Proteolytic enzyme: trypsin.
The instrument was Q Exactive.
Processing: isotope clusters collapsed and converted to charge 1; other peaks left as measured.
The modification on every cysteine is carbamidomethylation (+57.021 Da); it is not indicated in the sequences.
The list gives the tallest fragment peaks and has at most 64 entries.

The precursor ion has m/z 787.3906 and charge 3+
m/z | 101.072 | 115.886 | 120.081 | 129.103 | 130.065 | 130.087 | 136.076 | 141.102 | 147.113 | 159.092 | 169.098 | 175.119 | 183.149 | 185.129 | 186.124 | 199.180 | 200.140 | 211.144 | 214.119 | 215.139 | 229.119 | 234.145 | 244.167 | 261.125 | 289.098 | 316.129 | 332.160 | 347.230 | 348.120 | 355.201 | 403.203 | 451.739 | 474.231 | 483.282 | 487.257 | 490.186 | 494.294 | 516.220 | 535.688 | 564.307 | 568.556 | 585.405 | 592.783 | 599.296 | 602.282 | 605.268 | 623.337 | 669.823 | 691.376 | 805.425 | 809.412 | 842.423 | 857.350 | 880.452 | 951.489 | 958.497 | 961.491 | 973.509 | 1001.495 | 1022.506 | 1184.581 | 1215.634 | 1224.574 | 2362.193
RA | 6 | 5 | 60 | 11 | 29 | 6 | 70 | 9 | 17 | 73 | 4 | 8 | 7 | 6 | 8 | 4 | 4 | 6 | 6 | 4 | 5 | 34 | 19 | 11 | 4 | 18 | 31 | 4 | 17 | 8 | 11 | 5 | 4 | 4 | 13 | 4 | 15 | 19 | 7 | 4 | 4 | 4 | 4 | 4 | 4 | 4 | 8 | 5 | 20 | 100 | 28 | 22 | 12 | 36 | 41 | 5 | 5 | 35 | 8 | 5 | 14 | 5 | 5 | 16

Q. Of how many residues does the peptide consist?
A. 21 residues in total.

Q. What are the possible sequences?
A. APLYFVNPAYDSAAAWEFISK
Conf.: almost certain
Could also be: none

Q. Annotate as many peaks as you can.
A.
y1: 147.113
y2: 234.145
y3: 347.230
y4: 494.294
y5: 623.337
y6: 809.412
y7: 880.452
y8: 951.489
y11: 1224.574
b2: 169.098
b6: 691.376
b7: 805.425
b9: 973.509
y1-H2O: 129.103
y1-NH3: 130.087
a2: 141.102
internal-PL-CO: 183.149
internal-VN-CO: 186.124
internal-PL: 211.144
internal-VN: 214.119
internal-WE: 316.129
internal-PAY: 332.160
F immonium: 120.081
Y immonium: 136.076
W immonium: 159.092

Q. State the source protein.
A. phosphatidylinositol-3,5-bisphosphate 3-phosphatase (TB927.1.3300, Q4GYP3), residues 686 to 706.

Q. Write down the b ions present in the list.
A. b2, b6, b7 and b9.